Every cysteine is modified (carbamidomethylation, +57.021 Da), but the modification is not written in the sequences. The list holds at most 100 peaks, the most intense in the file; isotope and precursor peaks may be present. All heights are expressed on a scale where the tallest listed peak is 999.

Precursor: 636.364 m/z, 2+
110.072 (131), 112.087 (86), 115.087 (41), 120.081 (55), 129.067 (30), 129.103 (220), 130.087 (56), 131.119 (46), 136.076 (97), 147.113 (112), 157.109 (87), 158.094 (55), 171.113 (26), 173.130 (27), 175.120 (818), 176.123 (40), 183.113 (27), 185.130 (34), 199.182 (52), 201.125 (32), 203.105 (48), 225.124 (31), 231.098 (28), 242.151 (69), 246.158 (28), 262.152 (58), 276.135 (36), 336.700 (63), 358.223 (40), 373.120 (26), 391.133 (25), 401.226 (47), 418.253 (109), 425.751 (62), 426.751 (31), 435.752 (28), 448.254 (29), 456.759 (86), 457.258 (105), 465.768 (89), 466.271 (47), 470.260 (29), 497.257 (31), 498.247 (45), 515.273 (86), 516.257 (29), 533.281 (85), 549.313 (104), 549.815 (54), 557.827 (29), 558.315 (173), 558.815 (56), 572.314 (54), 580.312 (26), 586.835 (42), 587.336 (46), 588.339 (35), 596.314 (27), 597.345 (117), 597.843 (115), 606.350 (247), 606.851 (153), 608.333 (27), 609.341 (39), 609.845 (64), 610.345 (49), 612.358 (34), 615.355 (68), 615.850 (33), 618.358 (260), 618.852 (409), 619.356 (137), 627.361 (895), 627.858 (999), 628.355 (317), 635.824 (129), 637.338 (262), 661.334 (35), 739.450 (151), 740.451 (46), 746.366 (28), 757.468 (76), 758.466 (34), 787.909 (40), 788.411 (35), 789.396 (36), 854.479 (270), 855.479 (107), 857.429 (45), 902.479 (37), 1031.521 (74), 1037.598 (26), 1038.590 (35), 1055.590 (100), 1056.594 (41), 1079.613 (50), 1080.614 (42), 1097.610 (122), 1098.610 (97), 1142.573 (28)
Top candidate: LLDQLRDSRR [0.95]
Formula: C52H94N20O17
Bond coverage: 5 of 9
Species: Homo sapiens
Observed mass: 1270.713 Da
Peak identities:
- y1+, 175.120
- y3+, 418.253
- y4+, 533.281
- y7++, 465.768
- b4+, 470.260
- b6+, 739.450
- b7+, 854.479
- b9+, 1097.610
- b9++, 549.313
- y1-H2O+, 157.109
- y1-NH3+, 158.094
- y3-NH3+, 401.226
- y4-H2O+, 515.273
- y4-NH3+, 516.257
- y7-H2O++, 456.759
- y7-NH3++, 457.258
- b9-H2O+, 1079.613
- a2+, 199.182
- p-H2O++, 627.361
- p-NH3++, 627.858
- internal-QL, 242.151
- immonium R-NH3, 112.087
- y1+ isotope, 176.123
- y7++ isotope, 466.271
- b9++ isotope, 549.815
- p-NH3++ isotope, 628.355
- b6+ isotope, 740.451
- b7+ isotope, 855.479
- b9-H2O+ isotope, 1080.614
- b9+ isotope, 1098.610

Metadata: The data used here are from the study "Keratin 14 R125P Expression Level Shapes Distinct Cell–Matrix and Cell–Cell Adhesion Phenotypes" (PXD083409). The origin of the sample is Homo sapiens. Experimental condition: material: integrin adhesion complexes from keratinocytes; time: 72 h culture; extract: DTBP-crosslinked integrin adhesion complex isolation, in-gel trypsin digestion. Proteins were subjected to digestion with trypsin. Source instrument: Q Exactive HF.